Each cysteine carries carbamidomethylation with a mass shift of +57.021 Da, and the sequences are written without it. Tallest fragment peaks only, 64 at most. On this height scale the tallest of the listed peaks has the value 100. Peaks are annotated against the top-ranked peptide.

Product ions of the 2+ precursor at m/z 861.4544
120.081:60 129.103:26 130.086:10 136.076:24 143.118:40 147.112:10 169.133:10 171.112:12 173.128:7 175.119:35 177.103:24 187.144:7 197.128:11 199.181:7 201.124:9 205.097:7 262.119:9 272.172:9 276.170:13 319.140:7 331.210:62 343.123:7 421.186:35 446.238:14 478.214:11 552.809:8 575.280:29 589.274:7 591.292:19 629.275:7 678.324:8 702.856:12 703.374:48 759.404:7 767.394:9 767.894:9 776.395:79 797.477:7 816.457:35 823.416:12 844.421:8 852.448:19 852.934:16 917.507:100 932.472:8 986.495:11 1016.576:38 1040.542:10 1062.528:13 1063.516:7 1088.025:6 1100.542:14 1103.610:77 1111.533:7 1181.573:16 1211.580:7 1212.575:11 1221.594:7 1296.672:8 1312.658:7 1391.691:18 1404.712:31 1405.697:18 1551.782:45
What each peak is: y1 +R (175.119), y3 +GV (331.210), y4 +D (446.238), y5 +E (575.280), y6 +K (703.374), y7 +L (816.457), y8 +T (917.507), y9 +V (1016.576), y10 +S (1103.610), y13 +N[Ammonia-loss]GF (1404.712), y13(2+) (702.856), y14 +F (1551.782), y14(2+) (776.395), b2 +GI (171.112), b13 (1391.691), y14-H2O(2+) (767.394), a2 (143.118), prec-H2O(2+) (852.448), prec-NH3(2+) (852.934), VT-CO internal (173.128), GF-CO internal (177.103), VT internal (201.124), GF internal (205.097), imm F (120.081), y14-H2O(2+) isotope (767.894)
Top candidate: GIFN[Ammonia-loss]GFSVTLKEDGVR
Certainty: medium
Other candidates: n/a
Measured neutral mass: 1720.894 Da

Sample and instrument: The analysed material came from Homo sapiens. The sample: material: cells; extract: anti-Flag immunoprecipitation. The sample was digested using trypsin. Note that the data were acquired on Q Exactive HF with HCD fragmentation.